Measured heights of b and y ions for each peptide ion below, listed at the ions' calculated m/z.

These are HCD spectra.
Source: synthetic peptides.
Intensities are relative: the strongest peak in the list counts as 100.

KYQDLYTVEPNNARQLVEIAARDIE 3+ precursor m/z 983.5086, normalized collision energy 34
	m/z: 148.060 Int.: 3 y1
	m/z: 261.145 Int.: 2 y2
	m/z: 292.166 Int.: 21 b2
	m/z: 420.224 Int.: 22 b3
	m/z: 532.273 Int.: 3 y4
	m/z: 535.251 Int.: 27 b4
	m/z: 603.310 Int.: 11 y5
	m/z: 648.335 Int.: 16 b5
	m/z: 674.347 Int.: 10 y6
	m/z: 706.896 Int.: 3 y12^2+
	m/z: 742.415 Int.: 5 y13^2+
	m/z: 787.431 Int.: 14 y7
	m/z: 799.436 Int.: 3 y14^2+
	m/z: 811.398 Int.: 9 b6
	m/z: 856.458 Int.: 3 y15^2+
	m/z: 904.984 Int.: 100 y16^2+
	m/z: 912.446 Int.: 3 b7
	m/z: 916.473 Int.: 8 y8
	m/z: 969.506 Int.: 34 y17^2+
	m/z: 1011.515 Int.: 4 b8
	m/z: 1015.542 Int.: 6 y9
	m/z: 1019.040 Int.: 29 y18^2+
	m/z: 1069.564 Int.: 73 y19^2+
	m/z: 1081.547 Int.: 2 b18^2+
	m/z: 1128.626 Int.: 5 y10
	m/z: 1140.557 Int.: 5 b9
	m/z: 1151.095 Int.: 77 y20^2+
	m/z: 1207.637 Int.: 41 y21^2+
	m/z: 1209.127 Int.: 5 b21^2+
	m/z: 1256.684 Int.: 9 y11
	m/z: 1265.151 Int.: 30 y22^2+
	m/z: 1329.180 Int.: 20 y23^2+
	m/z: 1410.712 Int.: 12 y24^2+

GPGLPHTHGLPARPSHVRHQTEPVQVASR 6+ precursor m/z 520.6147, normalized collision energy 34
	m/z: 155.081 Int.: 22 b2
	m/z: 167.098 Int.: 1 y3^2+
	m/z: 175.119 Int.: 20 y1
	m/z: 212.103 Int.: 37 b3
	m/z: 216.632 Int.: 4 y4^2+
	m/z: 262.151 Int.: 19 y2
	m/z: 280.661 Int.: 3 y5^2+
	m/z: 325.187 Int.: 19 b4
	m/z: 333.188 Int.: 81 y3
	m/z: 378.722 Int.: 3 y7^2+
	m/z: 399.206 Int.: 1 b8^2+
	m/z: 422.240 Int.: 1 b5
	m/z: 427.717 Int.: 2 b9^2+
	m/z: 432.257 Int.: 100 y4
	m/z: 484.259 Int.: 6 b10^2+
	m/z: 559.299 Int.: 6 b6
	m/z: 560.315 Int.: 57 y5
	m/z: 623.343 Int.: 2 b18^3+
	m/z: 626.326 Int.: 1 y11^2+
	m/z: 660.346 Int.: 5 b7
	m/z: 718.054 Int.: 3 y19^3+
	m/z: 738.397 Int.: 3 b15^2+
	m/z: 788.412 Int.: 24 b22^3+
	m/z: 820.763 Int.: 3 b23^3+
	m/z: 853.786 Int.: 4 b24^3+
	m/z: 854.125 Int.: 6 y23^3+

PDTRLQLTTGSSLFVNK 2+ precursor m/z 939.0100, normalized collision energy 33
	m/z: 147.113 Int.: 33 y1
	m/z: 213.087 Int.: 7 b2
	m/z: 261.156 Int.: 100 y2
	m/z: 360.224 Int.: 37 y3
	m/z: 470.236 Int.: 8 b4
	m/z: 507.293 Int.: 24 y4
	m/z: 629.325 Int.: 14 b12^2+
	m/z: 711.378 Int.: 15 b6
	m/z: 759.402 Int.: 7 b14^2+
	m/z: 824.462 Int.: 25 b7
	m/z: 832.970 Int.: 42 y15^2+
	m/z: 925.510 Int.: 14 b8
	m/z: 952.510 Int.: 8 y9
	m/z: 1026.558 Int.: 7 b9
	m/z: 1170.611 Int.: 12 b11
	m/z: 1257.643 Int.: 14 b12
	m/z: 1370.727 Int.: 30 b13
	m/z: 1517.796 Int.: 23 b14
	m/z: 1616.864 Int.: 14 b15

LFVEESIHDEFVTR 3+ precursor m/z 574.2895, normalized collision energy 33
	m/z: 175.119 Int.: 14 y1
	m/z: 261.160 Int.: 53 b2
	m/z: 276.167 Int.: 8 y2
	m/z: 360.228 Int.: 2 b3
	m/z: 375.235 Int.: 6 y3
	m/z: 452.220 Int.: 50 y7^2+
	m/z: 508.762 Int.: 9 y8^2+
	m/z: 522.303 Int.: 12 y4
	m/z: 552.278 Int.: 26 y9^2+
	m/z: 616.799 Int.: 31 y10^2+
	m/z: 651.346 Int.: 26 y5
	m/z: 681.320 Int.: 52 y11^2+
	m/z: 730.854 Int.: 100 y12^2+
	m/z: 766.373 Int.: 53 y6
	m/z: 804.389 Int.: 27 y13^2+
	m/z: 903.432 Int.: 79 y7
	m/z: 1016.516 Int.: 14 y8
	m/z: 1103.548 Int.: 18 y9
	m/z: 1232.591 Int.: 14 y10
	m/z: 1361.633 Int.: 6 y11

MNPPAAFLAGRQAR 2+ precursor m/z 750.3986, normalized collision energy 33
	m/z: 175.119 Int.: 16 y1
	m/z: 246.091 Int.: 17 b2
	m/z: 343.143 Int.: 1 b3
	m/z: 374.215 Int.: 2 y3
	m/z: 459.767 Int.: 1 y8^2+
	m/z: 495.286 Int.: 1 y9^2+
	m/z: 579.331 Int.: 8 y11^2+
	m/z: 587.337 Int.: 2 y5
	m/z: 627.857 Int.: 100 y12^2+
	m/z: 658.374 Int.: 2 y6
	m/z: 684.878 Int.: 11 y13^2+
	m/z: 771.458 Int.: 2 y7
	m/z: 918.527 Int.: 2 y8
	m/z: 989.564 Int.: 3 y9
	m/z: 1060.601 Int.: 3 y10
	m/z: 1126.583 Int.: 2 b11
	m/z: 1157.654 Int.: 9 y11
	m/z: 1254.707 Int.: 6 y12
	m/z: 1325.678 Int.: 3 b13

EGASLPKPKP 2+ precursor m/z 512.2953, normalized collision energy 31
	m/z: 116.071 Int.: 79 y1
	m/z: 187.071 Int.: 16 b2
	m/z: 244.166 Int.: 5 y2
	m/z: 258.108 Int.: 8 b3
	m/z: 283.687 Int.: 5 y5^2+
	m/z: 340.229 Int.: 3 y6^2+
	m/z: 341.218 Int.: 36 y3
	m/z: 345.140 Int.: 7 b4
	m/z: 383.745 Int.: 4 y7^2+
	m/z: 419.263 Int.: 6 y8^2+
	m/z: 447.774 Int.: 8 y9^2+
	m/z: 454.764 Int.: 5 b9^2+
	m/z: 458.225 Int.: 4 b5
	m/z: 469.313 Int.: 9 y4
	m/z: 555.277 Int.: 1 b6
	m/z: 566.366 Int.: 100 y5
	m/z: 679.450 Int.: 12 y6
	m/z: 683.372 Int.: 2 b7
	m/z: 766.482 Int.: 21 y7
	m/z: 780.425 Int.: 1 b8
	m/z: 837.519 Int.: 6 y8
	m/z: 894.541 Int.: 5 y9
	m/z: 908.520 Int.: 24 b9

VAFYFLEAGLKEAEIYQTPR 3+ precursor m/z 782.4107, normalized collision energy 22
	m/z: 171.113 Int.: 39 b2
	m/z: 272.172 Int.: 12 y2
	m/z: 318.181 Int.: 31 b3
	m/z: 332.674 Int.: 9 y5^2+
	m/z: 373.219 Int.: 18 y3
	m/z: 389.216 Int.: 14 y6^2+
	m/z: 481.245 Int.: 14 b4
	m/z: 501.278 Int.: 21 y4
	m/z: 617.825 Int.: 10 y10^2+
	m/z: 620.342 Int.: 5 b11^2+
	m/z: 628.313 Int.: 12 b5
	m/z: 664.341 Int.: 52 y5
	m/z: 674.367 Int.: 7 y11^2+
	m/z: 684.864 Int.: 7 b12^2+
	m/z: 702.878 Int.: 24 y12^2+
	m/z: 720.382 Int.: 9 b13^2+
	m/z: 738.396 Int.: 24 y13^2+
	m/z: 741.397 Int.: 11 b6
	m/z: 777.425 Int.: 100 y6
	m/z: 784.903 Int.: 26 b14^2+
	m/z: 802.918 Int.: 35 y14^2+
	m/z: 841.445 Int.: 11 b15^2+
	m/z: 859.460 Int.: 57 y15^2+
	m/z: 906.468 Int.: 21 y7
	m/z: 932.994 Int.: 75 y16^2+
	m/z: 941.477 Int.: 10 b8
	m/z: 977.505 Int.: 10 y8
	m/z: 1014.525 Int.: 54 y17^2+
	m/z: 1088.060 Int.: 82 y18^2+
	m/z: 1106.548 Int.: 10 y9
	m/z: 1123.578 Int.: 16 y19^2+